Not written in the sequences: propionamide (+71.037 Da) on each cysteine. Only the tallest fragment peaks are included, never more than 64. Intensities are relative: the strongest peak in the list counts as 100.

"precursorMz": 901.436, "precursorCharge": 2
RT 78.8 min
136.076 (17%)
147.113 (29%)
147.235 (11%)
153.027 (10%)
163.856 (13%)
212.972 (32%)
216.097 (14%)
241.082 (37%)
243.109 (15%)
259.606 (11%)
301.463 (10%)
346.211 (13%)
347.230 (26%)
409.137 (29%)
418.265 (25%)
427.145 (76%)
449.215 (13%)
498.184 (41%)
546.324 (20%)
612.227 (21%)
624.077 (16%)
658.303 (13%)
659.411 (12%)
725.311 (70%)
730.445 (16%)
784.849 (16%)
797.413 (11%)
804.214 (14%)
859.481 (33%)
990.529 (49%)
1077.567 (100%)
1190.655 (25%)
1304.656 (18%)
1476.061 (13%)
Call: (-17.03)-QEEGANLSMEALQASLK (confidence 99%)
PTMs: cyclisation to pyroglutamate on the N-terminus
Calculated mass: 1800.8564 Da
Bond coverage: 13 of 16
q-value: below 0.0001
From protein: Solute carrier family 22 member 6 (SLC22A6, Q864Z3)
Residues: 298-314
Organism: Bos taurus
Observed mass: 1800.857 Da
Assigned peaks:
y1	147.113
b2	241.082
int GAN	243.109
y3	347.230
b4-18	409.137
y4	418.265
b4	427.145
b5	498.184
y5	546.324
b6	612.227
y6	659.411
b7	725.311
y7	730.445
y8	859.481
y9	990.529
y10	1077.567
y11	1190.655

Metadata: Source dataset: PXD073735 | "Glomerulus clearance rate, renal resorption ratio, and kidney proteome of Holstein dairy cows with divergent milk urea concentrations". Organism of origin: Bos taurus. Conditions of this sample: strain: German Holstein; material: kidney cortex and medulla; medium: total mixed ration, 15% crude protein. Cleavage enzyme: trypsin. Instrument | Q Exactive HF.